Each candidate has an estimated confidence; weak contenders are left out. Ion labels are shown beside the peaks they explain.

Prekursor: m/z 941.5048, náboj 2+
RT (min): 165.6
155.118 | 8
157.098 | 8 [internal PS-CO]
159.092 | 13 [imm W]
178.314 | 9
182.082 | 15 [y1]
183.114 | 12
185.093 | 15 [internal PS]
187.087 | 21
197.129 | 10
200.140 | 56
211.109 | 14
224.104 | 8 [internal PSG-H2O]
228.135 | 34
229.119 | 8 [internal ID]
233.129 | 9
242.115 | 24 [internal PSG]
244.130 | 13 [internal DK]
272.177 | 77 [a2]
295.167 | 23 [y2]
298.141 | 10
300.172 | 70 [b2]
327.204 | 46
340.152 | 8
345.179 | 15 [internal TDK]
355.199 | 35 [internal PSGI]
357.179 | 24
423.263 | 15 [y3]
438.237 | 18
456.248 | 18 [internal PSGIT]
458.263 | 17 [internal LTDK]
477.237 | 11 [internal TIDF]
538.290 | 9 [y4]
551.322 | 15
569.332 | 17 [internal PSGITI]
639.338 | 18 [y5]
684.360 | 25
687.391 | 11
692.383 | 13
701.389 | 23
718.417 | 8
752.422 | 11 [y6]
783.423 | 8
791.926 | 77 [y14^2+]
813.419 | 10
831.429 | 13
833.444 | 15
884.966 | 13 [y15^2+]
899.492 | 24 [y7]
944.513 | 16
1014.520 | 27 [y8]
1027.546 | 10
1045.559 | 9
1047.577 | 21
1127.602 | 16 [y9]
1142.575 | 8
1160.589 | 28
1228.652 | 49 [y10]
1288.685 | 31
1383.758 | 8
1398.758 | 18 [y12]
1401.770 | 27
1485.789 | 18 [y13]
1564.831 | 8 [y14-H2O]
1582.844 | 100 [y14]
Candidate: IWPSGITIDFLTDKLY
ID confidence: firm
Mass error: +1.4 ppm | Bond coverage: 14 of 15 | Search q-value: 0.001 | Source protein: Pro-epidermal growth factor (EGF, P01133) | Location: 642-657 | Protein's organism: Homo sapiens | Precursor neutral mass: 1880.995 Da | Order not shown by the fragments: G5-I6

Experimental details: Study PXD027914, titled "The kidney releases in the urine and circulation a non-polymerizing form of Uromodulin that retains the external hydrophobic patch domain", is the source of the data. The biological source of the sample is Homo sapiens. Recorded for this sample: method: Orbitrap Fusion Lumos, chymotrypsin digest, EThcD. Digestion protease: chymotrypsin. Fragmentation = HCD.